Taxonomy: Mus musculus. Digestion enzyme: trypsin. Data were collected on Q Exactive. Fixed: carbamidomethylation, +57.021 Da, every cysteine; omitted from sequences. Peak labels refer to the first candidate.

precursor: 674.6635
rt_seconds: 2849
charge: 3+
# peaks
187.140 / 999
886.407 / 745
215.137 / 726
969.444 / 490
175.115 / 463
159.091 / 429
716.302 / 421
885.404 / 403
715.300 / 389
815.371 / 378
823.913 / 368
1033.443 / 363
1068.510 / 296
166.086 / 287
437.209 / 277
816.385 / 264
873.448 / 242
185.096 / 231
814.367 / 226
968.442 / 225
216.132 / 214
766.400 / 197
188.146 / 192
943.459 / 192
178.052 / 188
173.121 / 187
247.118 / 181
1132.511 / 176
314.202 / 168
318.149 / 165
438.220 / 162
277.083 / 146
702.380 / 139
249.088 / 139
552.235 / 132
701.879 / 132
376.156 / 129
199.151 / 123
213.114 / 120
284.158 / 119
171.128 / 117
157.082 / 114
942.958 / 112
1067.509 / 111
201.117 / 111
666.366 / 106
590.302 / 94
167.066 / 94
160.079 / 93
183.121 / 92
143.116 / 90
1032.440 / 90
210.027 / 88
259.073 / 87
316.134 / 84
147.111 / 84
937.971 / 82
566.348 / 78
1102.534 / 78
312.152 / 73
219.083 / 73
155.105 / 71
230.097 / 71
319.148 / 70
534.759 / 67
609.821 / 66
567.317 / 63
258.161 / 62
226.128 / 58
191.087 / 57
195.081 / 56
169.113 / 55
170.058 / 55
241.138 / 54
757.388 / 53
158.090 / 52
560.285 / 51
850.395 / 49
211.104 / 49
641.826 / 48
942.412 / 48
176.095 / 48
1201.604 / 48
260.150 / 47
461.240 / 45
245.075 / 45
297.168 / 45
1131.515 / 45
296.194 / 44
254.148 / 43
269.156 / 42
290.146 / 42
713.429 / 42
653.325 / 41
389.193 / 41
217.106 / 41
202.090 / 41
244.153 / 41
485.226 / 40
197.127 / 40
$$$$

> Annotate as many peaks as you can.
- y(1)-NH3, 158.090
- immonium W, 159.091
- a(2), 249.088
- b(2)-H2O, 259.073
- b(2), 277.083
- b(3)-CH4SO, 312.152
- b(3), 376.156
- y(8)²⁺, 560.285
- y(4), 590.302
- y(9)²⁺, 609.821
- parent-CH4SO³⁺, 653.325
- y(10)²⁺, 666.366
- y(11)²⁺, 701.879
- y(11)²⁺+i, 702.380
- y(12)-H2O²⁺, 757.388
- y(12)²⁺, 766.400
- y(13)²⁺, 823.913
- y(14)²⁺, 873.448
- b(8)-H2O, 885.404
- y(15)²⁺, 937.971
- y(8)-NH3, 1102.534
- y(9)-NH3, 1201.604

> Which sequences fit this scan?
{"M(ox)EVDEALVFRPEWTQR": "very strong, 99%"}
Another precursor seems to contribute: TLVM(ox)AVYDFDR (2+, m/z 673.33): b(2) 215.137, y(2) 290.146, y(3) 437.209, b(4) 461.240, y(4) 552.235, y(5) 715.300, y(6) 814.367, y(8) 1032.440, y(9) 1131.515